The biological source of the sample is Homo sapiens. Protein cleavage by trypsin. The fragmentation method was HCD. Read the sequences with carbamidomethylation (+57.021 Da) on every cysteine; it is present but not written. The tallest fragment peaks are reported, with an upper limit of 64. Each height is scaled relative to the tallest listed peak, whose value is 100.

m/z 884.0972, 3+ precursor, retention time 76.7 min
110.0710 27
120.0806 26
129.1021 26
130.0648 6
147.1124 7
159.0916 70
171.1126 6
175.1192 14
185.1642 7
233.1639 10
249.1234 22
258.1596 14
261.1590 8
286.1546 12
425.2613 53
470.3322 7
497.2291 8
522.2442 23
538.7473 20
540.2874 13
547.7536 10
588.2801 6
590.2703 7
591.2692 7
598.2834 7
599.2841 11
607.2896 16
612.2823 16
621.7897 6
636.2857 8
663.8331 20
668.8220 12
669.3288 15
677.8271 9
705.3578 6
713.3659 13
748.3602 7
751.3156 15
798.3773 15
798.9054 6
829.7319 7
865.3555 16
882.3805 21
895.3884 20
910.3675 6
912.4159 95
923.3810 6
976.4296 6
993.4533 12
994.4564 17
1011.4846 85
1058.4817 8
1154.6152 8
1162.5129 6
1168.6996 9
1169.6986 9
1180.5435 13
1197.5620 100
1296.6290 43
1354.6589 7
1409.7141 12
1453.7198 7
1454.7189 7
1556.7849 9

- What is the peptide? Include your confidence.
  [+42.0106]-GIWHNDNKSFLVWVNEEDHLR (95%)

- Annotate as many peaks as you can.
    110.0710 imm H
  120.0806 imm F
  159.0916 imm W
  175.1192 y1
  233.1639 int. FL-CO
  258.1596 int. VW-CO
  261.1590 int. FL
  286.1546 int. VW
  425.2613 y3
  538.7473 b9-H2O++
  540.2874 y4
  547.7536 b9++
  599.2841 y9++
  612.2823 b10-H2O++
  668.8220 b11-H2O++
  669.3288 y5
  677.8271 b11++
  705.3578 y11++
  798.3773 y6
  895.3884 y7-NH3
  912.4159 y7
  994.4564 y8-NH3
  1011.4846 y8
  1180.5435 y9-NH3
  1197.5620 y9
  1296.6290 y10
  1354.6589 b11
  1409.7141 y11
  1453.7198 b12
  1454.7189 b12 iso1
  1556.7849 y12